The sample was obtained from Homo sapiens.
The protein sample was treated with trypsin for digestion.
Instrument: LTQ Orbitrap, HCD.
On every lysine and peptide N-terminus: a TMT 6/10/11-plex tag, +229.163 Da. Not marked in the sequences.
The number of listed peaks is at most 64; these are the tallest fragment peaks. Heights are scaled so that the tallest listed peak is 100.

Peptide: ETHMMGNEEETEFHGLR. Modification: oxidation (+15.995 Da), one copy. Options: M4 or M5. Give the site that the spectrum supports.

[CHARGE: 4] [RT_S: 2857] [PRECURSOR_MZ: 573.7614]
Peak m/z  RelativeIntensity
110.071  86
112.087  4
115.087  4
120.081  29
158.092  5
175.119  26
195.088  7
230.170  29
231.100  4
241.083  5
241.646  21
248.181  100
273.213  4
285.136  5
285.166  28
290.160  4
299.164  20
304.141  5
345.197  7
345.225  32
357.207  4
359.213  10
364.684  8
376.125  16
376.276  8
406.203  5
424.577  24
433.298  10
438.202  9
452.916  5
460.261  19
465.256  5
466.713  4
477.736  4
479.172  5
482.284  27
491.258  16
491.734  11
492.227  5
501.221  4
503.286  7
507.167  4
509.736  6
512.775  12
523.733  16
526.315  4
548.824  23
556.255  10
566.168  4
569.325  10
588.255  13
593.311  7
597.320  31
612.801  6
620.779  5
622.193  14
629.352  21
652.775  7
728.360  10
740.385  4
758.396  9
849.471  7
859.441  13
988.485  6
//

The evidence from b4^2+ at 364.684 and b4 at 728.360 fits M5 and not M4. M5 is the site: ETHMM(ox)GNEEETEFHGLR.

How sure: secure, 98%
Fragment assignments:
ion	m/z
y1 +R	175.119
y3 +GL	345.225
y4 +H	482.284
y4^2+	241.646
y5 +F	629.352
y6 +E	758.396
y7 +T	859.441
y8 +E	988.485
b1 +E	359.213
b2 +T	460.261
b3 +H	597.320
b3^2+	299.164
b4 +M	728.360
b4^2+	364.684
b5^2+ +M(ox)	438.202
b6^2+ +G	466.713
b7^2+ +N	523.733
b8^2+ +E	588.255
b9^2+ +E	652.775
y1-NH3	158.092
y4-NH3	465.256
y6-H2O	740.385
b3-H2O^2+	290.160
a3	569.325
internal HG	195.088
internal ET	231.100
internal FH	285.136
imm(H)	110.071
imm(R-NH3)	112.087
imm(F)	120.081
intact tag	230.170